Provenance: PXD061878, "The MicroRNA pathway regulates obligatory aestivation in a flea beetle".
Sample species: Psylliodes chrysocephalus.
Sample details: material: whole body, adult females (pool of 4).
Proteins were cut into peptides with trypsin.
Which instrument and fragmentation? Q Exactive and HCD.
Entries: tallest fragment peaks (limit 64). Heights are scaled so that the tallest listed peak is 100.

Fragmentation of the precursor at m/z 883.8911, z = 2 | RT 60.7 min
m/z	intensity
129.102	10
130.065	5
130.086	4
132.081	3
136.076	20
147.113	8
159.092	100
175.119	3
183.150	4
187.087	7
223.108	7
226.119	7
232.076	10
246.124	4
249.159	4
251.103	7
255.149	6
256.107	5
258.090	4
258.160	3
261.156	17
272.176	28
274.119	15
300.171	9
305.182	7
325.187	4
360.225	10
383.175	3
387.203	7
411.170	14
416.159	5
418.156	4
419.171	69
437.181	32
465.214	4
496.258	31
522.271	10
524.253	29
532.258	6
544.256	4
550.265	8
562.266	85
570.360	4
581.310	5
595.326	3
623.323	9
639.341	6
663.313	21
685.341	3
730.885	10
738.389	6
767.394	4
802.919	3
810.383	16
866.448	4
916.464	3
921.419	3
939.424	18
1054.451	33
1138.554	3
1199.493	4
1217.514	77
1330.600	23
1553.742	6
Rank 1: YSWIYDEFTPC(cam)SAK
Estimated probability: 99%
PTMs: carbamidomethylation on C11 | Bond coverage: 11 of 13 | From protein: Papilin (PSYICH_LOCUS11658, A0A9P0D704) | Species: Psylliodes chrysocephalus | Residues the ladder does not order: Y1-S2, S12-A13
Assignments:
129.102	10	y1-H2O
130.065	5	?
130.086	4	y1-NH3
132.081	3	?
136.076	20	imm. Y
147.113	8	y1
159.092	100	imm. W
175.119	3	?
183.150	4	?
187.087	7	?
223.108	7	a2
226.119	7	?
232.076	10	?
246.124	4	SW-CO internal
249.159	4	?
251.103	7	b2
255.149	6	?
256.107	5	SW-H2O internal
258.090	4	PC(cam) internal
258.160	3	?
261.156	17	?
272.176	28	WI-CO internal
274.119	15	SW internal
300.171	9	WI internal
305.182	7	y3
325.187	4	?
360.225	10	?
383.175	3	?
387.203	7	SWI internal
411.170	14	?
416.159	5	PC(cam)SA internal
418.156	4	?
419.171	69	b3-H2O
437.181	32	b3
465.214	4	y4
496.258	31	?
522.271	10	a4
524.253	29	?
532.258	6	b4-H2O
544.256	4	y5-H2O
550.265	8	b4
562.266	85	y5
570.360	4	?
581.310	5	?
595.326	3	?
623.323	9	?
639.341	6	?
663.313	21	y6
685.341	3	?
730.885	10	?
738.389	6	?
767.394	4	?
802.919	3	?
810.383	16	y7
866.448	4	?
916.464	3	?
921.419	3	y8-H2O
939.424	18	y8
1054.451	33	y9
1138.554	3	?
1199.493	4	?
1217.514	77	y10
1330.600	23	y11
1553.742	6	?